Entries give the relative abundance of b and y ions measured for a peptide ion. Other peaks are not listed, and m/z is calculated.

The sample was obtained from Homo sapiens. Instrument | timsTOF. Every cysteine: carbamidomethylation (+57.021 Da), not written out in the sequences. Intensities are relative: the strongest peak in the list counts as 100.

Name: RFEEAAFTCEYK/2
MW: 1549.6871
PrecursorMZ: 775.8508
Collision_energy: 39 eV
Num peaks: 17
304.177 71 b2
310.176 94 y2
439.219 64 y3
562.262 65 b4
599.249 58 y4
633.299 71 b5
700.297 77 y5
704.336 100 b6
847.365 64 y6
851.405 61 b7
952.452 51 b8
989.440 64 y8
1112.483 40 b9
1118.482 49 y9
1241.526 75 b10
1247.525 11 y10
1404.589 29 b11

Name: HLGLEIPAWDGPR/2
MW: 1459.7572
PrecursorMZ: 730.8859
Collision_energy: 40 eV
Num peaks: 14
251.150 86 b2
308.172 67 b3
329.193 74 y3
421.256 58 b4
444.220 23 y4
550.298 46 b5
663.382 47 b6
701.337 89 y6
798.389 100 y7
911.473 82 y8
1017.552 48 b9
1040.516 71 y9
1132.579 79 b10
1210.621 39 y11

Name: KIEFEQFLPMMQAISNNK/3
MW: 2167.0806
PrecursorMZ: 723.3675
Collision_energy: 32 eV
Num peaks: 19
375.199 37 y3
453.229 58 y8^2
461.737 52 b7^2
462.231 25 y4
518.297 46 b4
566.805 57 b9^2
567.276 51 y10^2
575.315 61 y5
623.818 88 y11^2
646.352 100 y6
647.340 38 b5
774.410 34 y7
775.398 6 b6
905.451 44 y8
922.467 37 b7
1020.500 26 y17^2
1035.551 49 b8
1036.491 20 y9
1133.544 67 y10